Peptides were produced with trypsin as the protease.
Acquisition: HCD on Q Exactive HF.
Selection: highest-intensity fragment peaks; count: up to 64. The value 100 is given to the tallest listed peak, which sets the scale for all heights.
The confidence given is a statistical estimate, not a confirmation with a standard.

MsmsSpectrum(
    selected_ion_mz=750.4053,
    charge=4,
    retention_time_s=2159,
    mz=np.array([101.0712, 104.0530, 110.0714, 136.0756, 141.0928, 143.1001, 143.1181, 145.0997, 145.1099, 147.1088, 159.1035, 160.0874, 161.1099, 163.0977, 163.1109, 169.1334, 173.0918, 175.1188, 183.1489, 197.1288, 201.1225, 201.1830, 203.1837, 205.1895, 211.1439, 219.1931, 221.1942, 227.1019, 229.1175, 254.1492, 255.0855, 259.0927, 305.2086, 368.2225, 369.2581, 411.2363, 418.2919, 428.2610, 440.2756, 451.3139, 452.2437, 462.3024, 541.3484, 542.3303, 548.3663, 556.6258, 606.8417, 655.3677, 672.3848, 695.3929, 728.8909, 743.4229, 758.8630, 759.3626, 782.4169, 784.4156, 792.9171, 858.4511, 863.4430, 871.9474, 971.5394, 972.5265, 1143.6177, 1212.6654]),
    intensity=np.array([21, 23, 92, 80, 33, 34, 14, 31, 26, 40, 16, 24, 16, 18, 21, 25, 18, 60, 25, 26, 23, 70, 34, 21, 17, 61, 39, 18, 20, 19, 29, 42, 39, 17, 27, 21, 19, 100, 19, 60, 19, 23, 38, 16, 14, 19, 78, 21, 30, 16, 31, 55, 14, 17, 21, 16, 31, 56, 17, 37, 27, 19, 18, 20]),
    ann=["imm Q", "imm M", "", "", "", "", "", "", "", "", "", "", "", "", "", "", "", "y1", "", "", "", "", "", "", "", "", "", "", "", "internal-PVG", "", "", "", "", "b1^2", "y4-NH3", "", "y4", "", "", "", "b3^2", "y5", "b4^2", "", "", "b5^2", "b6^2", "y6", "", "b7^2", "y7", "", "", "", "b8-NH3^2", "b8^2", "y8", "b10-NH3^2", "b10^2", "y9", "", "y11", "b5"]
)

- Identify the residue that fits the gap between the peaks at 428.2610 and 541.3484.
  It works out to 113.0874, which fits leucine or isoleucine (L/I) (residue mass 113.0841).

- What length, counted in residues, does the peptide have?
  Its length is 22 residues.

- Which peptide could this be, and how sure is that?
  (itraq8)-K(itraq8)SVC(cam)EPM(ox)QTGITAIDAMIPVGR (very high, 99%)

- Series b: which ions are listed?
  b1, b3, b4, b5, b6, b7, b8 and b10.

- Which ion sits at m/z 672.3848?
  It is y6 at m/z 672.3848: the last 6 residues (MIPVGR), charge 1+.

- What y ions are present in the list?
  y1, y4, y5, y6, y7, y8, y9 and y11.